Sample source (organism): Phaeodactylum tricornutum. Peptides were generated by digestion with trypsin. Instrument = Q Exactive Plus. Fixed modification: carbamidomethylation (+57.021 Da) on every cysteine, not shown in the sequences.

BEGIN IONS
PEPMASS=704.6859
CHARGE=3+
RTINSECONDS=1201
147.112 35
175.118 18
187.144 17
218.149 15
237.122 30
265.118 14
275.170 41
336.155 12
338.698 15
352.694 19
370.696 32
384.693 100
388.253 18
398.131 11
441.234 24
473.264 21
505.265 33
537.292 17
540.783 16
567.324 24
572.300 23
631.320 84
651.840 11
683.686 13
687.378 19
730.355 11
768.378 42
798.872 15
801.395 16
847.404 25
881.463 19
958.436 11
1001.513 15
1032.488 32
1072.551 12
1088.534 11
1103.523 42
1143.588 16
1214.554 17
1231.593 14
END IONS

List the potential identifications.
M(ox)REVVHIQAGQCGNQIGAK (prob. 0.99)

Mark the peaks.
147.112 → y1 +K
218.149 → y2 +A
275.170 → y3 +G
388.253 → y4 +I
687.378 → y7 +GNQ
847.404 → y8 +C
1032.488 → y10 +GQ
1103.523 → y11 +A
1231.593 → y12 +Q
631.320 → b5
768.378 → b6 +H
384.693 → b6(2+)
881.463 → b7 +I
441.234 → b7(2+)
505.265 → b8(2+) +Q
540.783 → b9(2+) +A
798.872 → b14(2+)
958.436 → y9-NH3
1214.554 → y12-NH3
567.324 → b5-CH4SO

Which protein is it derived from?
Beta-tubulin (PTTT1_LOCUS7009, A0A8J9X133), residues 1 to 19.

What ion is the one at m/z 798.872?
m/z 798.872 is labelled b14(2+), which refers to the first 14 residues (MREVVHIQAGQCGN), charge 2+.